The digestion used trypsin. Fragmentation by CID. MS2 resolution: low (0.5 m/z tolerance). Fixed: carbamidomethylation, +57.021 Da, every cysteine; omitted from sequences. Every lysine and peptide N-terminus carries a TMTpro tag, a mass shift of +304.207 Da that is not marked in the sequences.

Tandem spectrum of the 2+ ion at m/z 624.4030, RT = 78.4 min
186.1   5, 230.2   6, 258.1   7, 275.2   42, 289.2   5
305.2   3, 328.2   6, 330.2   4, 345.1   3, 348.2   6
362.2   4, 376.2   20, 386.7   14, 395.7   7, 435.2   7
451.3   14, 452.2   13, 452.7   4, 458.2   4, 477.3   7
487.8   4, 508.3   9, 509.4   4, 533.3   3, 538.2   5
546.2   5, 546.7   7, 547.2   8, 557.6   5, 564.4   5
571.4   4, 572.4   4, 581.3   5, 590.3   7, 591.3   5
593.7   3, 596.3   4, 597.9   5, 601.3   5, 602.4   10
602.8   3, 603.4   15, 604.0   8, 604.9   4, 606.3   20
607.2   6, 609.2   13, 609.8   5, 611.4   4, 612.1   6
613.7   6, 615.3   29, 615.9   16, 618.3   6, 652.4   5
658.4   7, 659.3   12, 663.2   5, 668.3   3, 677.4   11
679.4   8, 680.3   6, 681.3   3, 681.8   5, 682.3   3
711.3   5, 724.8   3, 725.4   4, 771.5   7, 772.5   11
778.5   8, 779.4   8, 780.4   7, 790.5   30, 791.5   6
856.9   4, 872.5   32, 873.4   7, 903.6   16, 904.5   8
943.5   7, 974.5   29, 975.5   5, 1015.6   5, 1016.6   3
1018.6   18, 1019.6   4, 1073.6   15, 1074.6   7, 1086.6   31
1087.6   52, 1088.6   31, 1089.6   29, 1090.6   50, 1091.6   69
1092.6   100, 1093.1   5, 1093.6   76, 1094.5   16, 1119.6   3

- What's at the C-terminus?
  R (arginine).

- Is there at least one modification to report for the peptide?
  No, none.

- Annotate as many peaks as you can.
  [(345.1, "y3"), (348.2, "a1"), (376.2, "b1"), (386.7, "y7²⁺"), (458.2, "y4"), (477.3, "b2"), (571.4, "y5"), (590.3, "b3"), (615.3, "precursor-H2O²⁺"), (658.4, "y6"), (659.3, "b4-H2O"), (677.4, "b4"), (771.5, "y7"), (772.5, "b5-H2O"), (790.5, "b5"), (791.5, "b5 isotope"), (872.5, "y8"), (873.4, "y8 isotope"), (903.6, "b6"), (904.5, "b6 isotope"), (974.5, "b7"), (975.5, "b7 isotope"), (1073.6, "b8"), (1074.6, "b8 isotope")]

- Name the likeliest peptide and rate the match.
  ATLSILAVR
Confidence in the match: almost certain
Other contenders: none found